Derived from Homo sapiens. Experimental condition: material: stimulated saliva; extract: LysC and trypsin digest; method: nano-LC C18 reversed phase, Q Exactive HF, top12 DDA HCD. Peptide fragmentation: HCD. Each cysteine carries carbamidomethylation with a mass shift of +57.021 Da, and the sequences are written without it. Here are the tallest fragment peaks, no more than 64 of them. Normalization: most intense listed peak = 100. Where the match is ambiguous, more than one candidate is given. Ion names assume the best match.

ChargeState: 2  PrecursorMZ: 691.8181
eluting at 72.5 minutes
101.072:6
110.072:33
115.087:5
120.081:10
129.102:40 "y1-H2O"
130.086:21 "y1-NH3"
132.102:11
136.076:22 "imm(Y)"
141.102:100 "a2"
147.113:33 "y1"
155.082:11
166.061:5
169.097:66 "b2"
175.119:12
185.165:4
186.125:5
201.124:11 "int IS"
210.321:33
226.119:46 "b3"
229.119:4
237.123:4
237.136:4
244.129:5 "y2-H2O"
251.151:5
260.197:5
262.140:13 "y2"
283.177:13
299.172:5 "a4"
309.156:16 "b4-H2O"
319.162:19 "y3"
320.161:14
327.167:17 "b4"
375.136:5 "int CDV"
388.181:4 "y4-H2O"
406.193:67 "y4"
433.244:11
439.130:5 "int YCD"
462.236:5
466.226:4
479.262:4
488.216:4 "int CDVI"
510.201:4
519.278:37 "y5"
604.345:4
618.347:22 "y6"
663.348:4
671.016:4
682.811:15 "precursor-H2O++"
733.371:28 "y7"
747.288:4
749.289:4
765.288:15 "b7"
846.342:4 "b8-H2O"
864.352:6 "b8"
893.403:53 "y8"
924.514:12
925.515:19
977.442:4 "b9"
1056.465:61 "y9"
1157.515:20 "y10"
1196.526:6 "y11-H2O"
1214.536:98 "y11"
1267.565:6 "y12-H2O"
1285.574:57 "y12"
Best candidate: PAGTYCDVISGDK (firm, 99%)
Mods: only the fixed ones; Share of listed intensity explained: 78%